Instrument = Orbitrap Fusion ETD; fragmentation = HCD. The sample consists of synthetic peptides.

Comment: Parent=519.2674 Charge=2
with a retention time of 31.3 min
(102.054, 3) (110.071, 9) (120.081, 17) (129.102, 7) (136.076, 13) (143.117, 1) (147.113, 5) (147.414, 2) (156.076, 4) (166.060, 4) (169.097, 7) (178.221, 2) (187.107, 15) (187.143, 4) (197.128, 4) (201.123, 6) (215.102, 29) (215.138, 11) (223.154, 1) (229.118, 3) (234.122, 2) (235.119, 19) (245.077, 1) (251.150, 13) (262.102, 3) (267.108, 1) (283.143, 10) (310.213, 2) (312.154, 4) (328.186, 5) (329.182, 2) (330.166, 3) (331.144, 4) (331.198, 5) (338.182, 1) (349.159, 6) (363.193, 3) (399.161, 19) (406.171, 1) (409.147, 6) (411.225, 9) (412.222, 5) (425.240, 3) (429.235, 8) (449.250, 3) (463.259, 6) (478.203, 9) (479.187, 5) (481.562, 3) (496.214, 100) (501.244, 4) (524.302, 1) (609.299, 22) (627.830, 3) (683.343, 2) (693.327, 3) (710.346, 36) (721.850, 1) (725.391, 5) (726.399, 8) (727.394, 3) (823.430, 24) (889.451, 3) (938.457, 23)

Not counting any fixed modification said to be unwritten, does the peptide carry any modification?
No, there is none to report.

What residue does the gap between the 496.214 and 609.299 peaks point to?
The gap is 113.085, which matches leucine or isoleucine (L/I), residue mass 113.084.

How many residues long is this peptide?
9 residues long.

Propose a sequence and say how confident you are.
VDITLPHNE
Match confidence: confident, 99%
Lower-ranked matches: n/a

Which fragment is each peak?
102.05 → imm. E
110.07 → imm. H
187.11 → a2
187.14 → int(IT-CO)
197.13 → int(IT-H2O)
201.12 → int(DI-CO)
215.10 → b2
215.14 → int(IT)
229.12 → int(DI)
235.12 → int(PH)
245.08 → y2-NH3
262.10 → y2
312.15 → int(DIT-H2O)
328.19 → b3
330.17 → int(DIT)
349.16 → int(PHN)
399.16 → y3
411.23 → b4-H2O
412.22 → y7^2
429.24 → b4
449.25 → int(TLPH)
478.20 → y4-H2O
479.19 → y4-NH3
496.21 → y4
524.30 → b5-H2O
609.30 → y5
710.35 → y6
823.43 → y7
938.46 → y8

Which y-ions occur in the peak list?
y2, y3, y4, y5, y6, y7 and y8.

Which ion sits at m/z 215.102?
The identity of the m/z 215.102 peak is b2: the first 2 residues (VD), charge 1+.

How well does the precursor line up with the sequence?
m/z calculated: 519.2667. Resulting error: +1.3 ppm.